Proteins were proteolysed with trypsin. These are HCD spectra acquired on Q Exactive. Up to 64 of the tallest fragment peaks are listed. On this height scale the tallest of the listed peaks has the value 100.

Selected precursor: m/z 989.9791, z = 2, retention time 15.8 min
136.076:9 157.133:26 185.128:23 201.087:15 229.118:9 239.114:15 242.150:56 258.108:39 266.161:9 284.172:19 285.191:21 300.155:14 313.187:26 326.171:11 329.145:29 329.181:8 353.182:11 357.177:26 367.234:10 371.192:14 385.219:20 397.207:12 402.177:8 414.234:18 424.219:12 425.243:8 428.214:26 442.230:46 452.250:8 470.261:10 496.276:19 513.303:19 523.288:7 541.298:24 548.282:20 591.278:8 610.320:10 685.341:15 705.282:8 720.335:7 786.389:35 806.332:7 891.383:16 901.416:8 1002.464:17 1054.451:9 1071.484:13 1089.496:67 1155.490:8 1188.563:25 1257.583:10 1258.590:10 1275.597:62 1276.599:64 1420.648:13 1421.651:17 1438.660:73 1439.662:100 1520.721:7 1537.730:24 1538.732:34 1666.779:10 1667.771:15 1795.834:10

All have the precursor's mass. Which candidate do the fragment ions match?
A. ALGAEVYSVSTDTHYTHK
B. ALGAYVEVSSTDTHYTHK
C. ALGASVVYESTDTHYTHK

(A)

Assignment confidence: 99%
Peaks accounted for: 136.08 imm(Y); 157.13 a2; 185.13 b2; 201.09 internal AE; 229.12 internal EV; 239.11 internal TH; 242.15 b3; 258.11 internal GAE; 266.16 y2-H2O; 284.17 y2; 285.19 a4; 300.16 internal AEV; 313.19 b4; 357.18 internal GAEV; 371.19 internal LGAE; 385.22 y3; 402.18 internal THY; 414.23 a5; 424.22 b5-H2O; 442.23 b5; 513.30 a6; 523.29 b6-H2O; 541.30 b6; 548.28 y4; 685.34 y5; 786.39 y6; 901.42 y7; 1002.46 y8; 1071.48 y9-H2O; 1089.50 y9; 1188.56 y10; 1257.58 y11-H2O; 1258.59 y11-H2O M+1; 1275.60 y11; 1276.60 b13-H2O; 1420.65 y12-H2O; 1421.65 y12-H2O M+1; 1438.66 y12; 1439.66 y12 M+1; 1537.73 y13; 1538.73 y13 M+1; 1666.78 y14; 1667.77 y14 M+1